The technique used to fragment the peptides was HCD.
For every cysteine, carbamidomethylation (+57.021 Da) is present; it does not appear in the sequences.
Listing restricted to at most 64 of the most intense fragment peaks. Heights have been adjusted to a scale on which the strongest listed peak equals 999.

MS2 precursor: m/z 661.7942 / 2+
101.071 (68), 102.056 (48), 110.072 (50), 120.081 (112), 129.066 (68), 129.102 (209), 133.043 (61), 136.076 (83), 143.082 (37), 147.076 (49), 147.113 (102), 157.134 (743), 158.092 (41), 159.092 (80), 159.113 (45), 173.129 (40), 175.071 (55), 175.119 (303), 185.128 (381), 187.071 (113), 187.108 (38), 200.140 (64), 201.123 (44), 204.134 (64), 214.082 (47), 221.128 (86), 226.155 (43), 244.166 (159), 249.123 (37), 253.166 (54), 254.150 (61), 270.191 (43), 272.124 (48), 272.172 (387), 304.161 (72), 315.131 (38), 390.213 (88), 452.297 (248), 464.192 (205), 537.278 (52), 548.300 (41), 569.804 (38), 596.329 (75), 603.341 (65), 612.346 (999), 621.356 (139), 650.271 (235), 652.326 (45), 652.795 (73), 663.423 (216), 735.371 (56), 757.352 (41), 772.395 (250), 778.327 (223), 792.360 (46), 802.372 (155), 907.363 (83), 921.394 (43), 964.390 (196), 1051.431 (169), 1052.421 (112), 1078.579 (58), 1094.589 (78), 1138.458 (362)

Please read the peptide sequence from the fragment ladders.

Neutral mass 1321.574 Da (precursor m/z 661.7942, 2+).

From a start of water plus a proton (19.018), the y ions read from the C-terminal end:
y1 175.119: +156.101 = R
y2 304.161: +129.042 = E
y3 464.192: +160.031 = C(+57.02)
y4 650.271: +186.079 = W
y5 778.327: +128.056 = Q
y 964.390: +186.063 = perhaps W, or A + D, or E + G (order unknown)
y 1051.431: +87.041 = S
y 1138.458: +87.027 = S
Subtract the last y ion from the whole peptide (MH+): 184.12 = perhaps A + L/I (order unknown)

These steps get as far as {184.12}SS{186.063}QWCER, leaving the gaps open.

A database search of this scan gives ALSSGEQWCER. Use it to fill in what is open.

184.12 Da is AL, whose residues add up to 184.121.
186.063 Da is GE, whose residues add up to 186.064.
Peptide mass: 1321.572 Da (calculated).

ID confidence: 99%
Annotation: immonium Q (101.071) | immonium E (102.056) | immonium C(cam) (133.043) | internal SS-CO (147.076) | a2 (157.134) | y1-NH3 (158.092) | immonium W (159.092) | internal LS-CO (173.129) | internal SS (175.071) | y1 (175.119) | b2 (185.128) | internal GE (187.071) | internal LS (201.123) | a3 (244.166) | b3-H2O (254.150) | y2 (304.161) | internal GEQ (315.131) | y3 (464.192) | y4 (650.271) | y5 (778.327) | y7 (964.390) | y8 (1051.431) | y9 (1138.458)